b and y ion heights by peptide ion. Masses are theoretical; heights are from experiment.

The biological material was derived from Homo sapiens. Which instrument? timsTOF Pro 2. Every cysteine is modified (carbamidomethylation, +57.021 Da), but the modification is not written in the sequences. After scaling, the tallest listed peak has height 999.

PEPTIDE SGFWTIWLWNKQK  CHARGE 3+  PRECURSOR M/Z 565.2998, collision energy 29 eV
Peak: 478.208, Intensity: 400 = b4
Peak: 608.846, Intensity: 628 = y9^2+
Peak: 701.885, Intensity: 999 = y10^2+
Peak: 703.389, Intensity: 414 = y5
Peak: 775.419, Intensity: 371 = y11^2+
Peak: 803.930, Intensity: 920 = y12^2+
Peak: 816.473, Intensity: 321 = y6
Peak: 1002.552, Intensity: 606 = y7
Peak: 1216.684, Intensity: 478 = y9

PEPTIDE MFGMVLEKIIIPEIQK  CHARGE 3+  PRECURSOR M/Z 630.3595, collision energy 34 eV
Peak: 259.153, Intensity: 153 = y4^2+
Peak: 275.171, Intensity: 488 = y2
Peak: 279.116, Intensity: 455 = b2
Peak: 336.138, Intensity: 460 = b3
Peak: 388.255, Intensity: 367 = y3
Peak: 467.178, Intensity: 613 = b4
Peak: 468.738, Intensity: 701 = b8^2+
Peak: 477.305, Intensity: 618 = y8^2+
Peak: 517.298, Intensity: 627 = y4
Peak: 541.353, Intensity: 776 = y9^2+
Peak: 566.247, Intensity: 460 = b5
Peak: 614.351, Intensity: 827 = y5
Peak: 662.416, Intensity: 548 = y11^2+
Peak: 679.331, Intensity: 502 = b6
Peak: 711.950, Intensity: 390 = y12^2+
Peak: 727.435, Intensity: 999 = y6
Peak: 805.981, Intensity: 609 = y14^2+
Peak: 807.954, Intensity: 339 = b14^2+
Peak: 808.373, Intensity: 372 = b7
Peak: 840.519, Intensity: 441 = y7
Peak: 879.515, Intensity: 669 = y15^2+
Peak: 936.468, Intensity: 246 = b8
Peak: 953.603, Intensity: 386 = y8
Peak: 1049.552, Intensity: 200 = b9
Peak: 1081.698, Intensity: 316 = y9
Peak: 1162.636, Intensity: 307 = b10
Peak: 1210.741, Intensity: 144 = y10
Peak: 1275.720, Intensity: 428 = b11
Peak: 1323.825, Intensity: 237 = y11
Peak: 1422.893, Intensity: 367 = y12

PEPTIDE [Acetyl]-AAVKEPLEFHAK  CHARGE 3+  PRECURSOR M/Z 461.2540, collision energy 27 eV
Peak: 218.150, Intensity: 348 = y2
Peak: 284.160, Intensity: 296 = b3
Peak: 355.209, Intensity: 376 = y3
Peak: 421.232, Intensity: 512 = y7^2+
Peak: 502.277, Intensity: 428 = y4
Peak: 541.298, Intensity: 491 = b5
Peak: 549.801, Intensity: 296 = y9^2+
Peak: 631.320, Intensity: 999 = y5
Peak: 638.351, Intensity: 388 = b6
Peak: 744.404, Intensity: 412 = y6
Peak: 841.457, Intensity: 360 = y7
Peak: 970.499, Intensity: 316 = y8

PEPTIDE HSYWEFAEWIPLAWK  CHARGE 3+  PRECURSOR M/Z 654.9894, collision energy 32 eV
Peak: 333.192, Intensity: 569 = y2
Peak: 388.162, Intensity: 350 = b3
Peak: 614.366, Intensity: 749 = y5
Peak: 703.283, Intensity: 365 = b5
Peak: 727.450, Intensity: 455 = y6
Peak: 788.403, Intensity: 185 = y12^2+
Peak: 913.529, Intensity: 669 = y7
Peak: 921.389, Intensity: 215 = b7
Peak: 1042.572, Intensity: 230 = y8
Peak: 1050.432, Intensity: 999 = b8
Peak: 1236.511, Intensity: 355 = b9

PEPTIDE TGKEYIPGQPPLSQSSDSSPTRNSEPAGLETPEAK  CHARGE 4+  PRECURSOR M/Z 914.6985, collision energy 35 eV
Peak: 416.214, Intensity: 648 = b4
Peak: 487.751, Intensity: 999 = b9^2+
Peak: 506.769, Intensity: 810 = y10^2+
Peak: 674.336, Intensity: 319 = y6
Peak: 684.862, Intensity: 519 = b13^2+
Peak: 692.361, Intensity: 756 = b6
Peak: 846.436, Intensity: 545 = b8
Peak: 848.929, Intensity: 642 = y16^2+
Peak: 915.478, Intensity: 335 = y9
Peak: 974.494, Intensity: 740 = b9
Peak: 1012.531, Intensity: 383 = y10
Peak: 1036.990, Intensity: 556 = y20^2+
Peak: 1080.506, Intensity: 502 = y21^2+
Peak: 1144.536, Intensity: 324 = y22^2+
Peak: 1188.052, Intensity: 497 = y23^2+
Peak: 1258.107, Intensity: 475 = b24^2+
Peak: 1281.684, Intensity: 556 = b12
Peak: 1293.120, Intensity: 405 = y25^2+
Peak: 1341.646, Intensity: 497 = y26^2+
Peak: 1342.649, Intensity: 340 = y13
Peak: 1434.186, Intensity: 416 = y28^2+
Peak: 1583.806, Intensity: 184 = b15